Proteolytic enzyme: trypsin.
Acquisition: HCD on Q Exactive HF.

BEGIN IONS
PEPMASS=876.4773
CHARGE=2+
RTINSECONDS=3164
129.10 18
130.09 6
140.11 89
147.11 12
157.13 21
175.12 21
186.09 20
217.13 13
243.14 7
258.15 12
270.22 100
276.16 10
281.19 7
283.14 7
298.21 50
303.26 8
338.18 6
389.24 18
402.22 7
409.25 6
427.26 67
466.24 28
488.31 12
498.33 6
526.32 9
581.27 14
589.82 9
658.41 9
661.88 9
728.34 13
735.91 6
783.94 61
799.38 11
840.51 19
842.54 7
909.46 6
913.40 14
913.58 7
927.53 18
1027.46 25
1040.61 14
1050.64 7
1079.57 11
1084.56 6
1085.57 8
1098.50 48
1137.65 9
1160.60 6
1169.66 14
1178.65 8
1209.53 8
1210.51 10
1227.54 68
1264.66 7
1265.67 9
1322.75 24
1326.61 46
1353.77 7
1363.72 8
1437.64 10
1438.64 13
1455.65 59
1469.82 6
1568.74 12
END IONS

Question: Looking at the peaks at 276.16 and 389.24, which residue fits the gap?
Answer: Delta = 113.08; match: leucine or isoleucine (L/I) (residue mass 113.08).

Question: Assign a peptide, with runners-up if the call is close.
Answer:
- ANPFGGASHAK[Propionyl]GIVLEK (prob. 0.90)

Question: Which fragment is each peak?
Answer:
- y1+, 147.11
- y2+, 276.16
- y3+, 389.24
- y4+, 488.31
- y6+, 658.41
- y7+, 842.54
- y8+, 913.58
- y9+, 1050.64
- y13+, 1322.75
- y13++, 661.88
- y14+, 1469.82
- y15++, 783.94
- b2+, 186.09
- b3+, 283.14
- b13+, 1264.66
- b14+, 1363.72
- y1-H2O+, 129.10
- y1-NH3+, 130.09
- y2-H2O+, 258.15